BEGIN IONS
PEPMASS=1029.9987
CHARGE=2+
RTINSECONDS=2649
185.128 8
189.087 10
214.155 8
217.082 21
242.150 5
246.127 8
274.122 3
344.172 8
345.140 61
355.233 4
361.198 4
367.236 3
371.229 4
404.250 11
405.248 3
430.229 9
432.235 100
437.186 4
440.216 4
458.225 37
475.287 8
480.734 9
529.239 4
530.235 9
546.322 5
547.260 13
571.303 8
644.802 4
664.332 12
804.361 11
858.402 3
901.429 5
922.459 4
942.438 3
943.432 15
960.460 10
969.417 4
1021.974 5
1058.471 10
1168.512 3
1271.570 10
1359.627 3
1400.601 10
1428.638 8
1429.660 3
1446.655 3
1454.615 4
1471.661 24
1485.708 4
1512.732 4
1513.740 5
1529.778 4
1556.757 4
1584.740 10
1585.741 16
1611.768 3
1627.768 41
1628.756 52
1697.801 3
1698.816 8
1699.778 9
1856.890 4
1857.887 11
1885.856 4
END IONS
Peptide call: SEQLIAENVDRQEDAWR 99%
Formula: C86H135N27O32
Calculated mass: 2057.9766 Da
Bonds covered: 10 of 16
Taxon: Leishmania mexicana
Measured neutral mass: 2057.983 Da
Order not fixed by the main ion series: S1-E2, A6-E7, N8-D10, Q12-E13, W16-R17
Ions assigned: {"int(IA)": 185.128, "a2": 189.087, "int(QL-CO)": 214.155, "b2": 217.082, "int(QL)": 242.150, "y2-NH3": 344.172, "b3": 345.140, "int(QLI)": 355.233, "y2": 361.198, "a4": 430.229, "y3": 432.235, "b4-H2O": 440.216, "b4": 458.225, "y8-H2O^2+": 529.239, "y4-NH3": 530.235, "y4": 547.260, "b5": 571.303, "y10^2+": 644.802, "y6": 804.361, "y7-H2O": 942.438, "y7-NH3": 943.432, "y7": 960.460, "y8-NH3": 1058.471, "y10-NH3": 1271.570, "y11-NH3": 1400.601, "y12-NH3": 1471.661, "b13": 1512.732, "b13 isotope": 1513.740, "y13-NH3": 1584.740, "y13-NH3 isotope": 1585.741, "b14": 1627.768, "y14-NH3": 1697.801, "b15": 1698.816}

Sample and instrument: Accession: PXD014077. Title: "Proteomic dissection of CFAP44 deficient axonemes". The sample material stems from Leishmania mexicana MHOM/GT/2001/U1103. Recorded for this sample: strain: MHOM/GT/2001/U1103 Cas9 T7; material: flagellar skeletons (axonemes) of promastigotes; genotype: parental (Cas9 T7); extract: detergent- and salt-insoluble flagellar skeleton fraction. Digestion of the proteins employed trypsin. Run on Q Exactive, fragmented with HCD.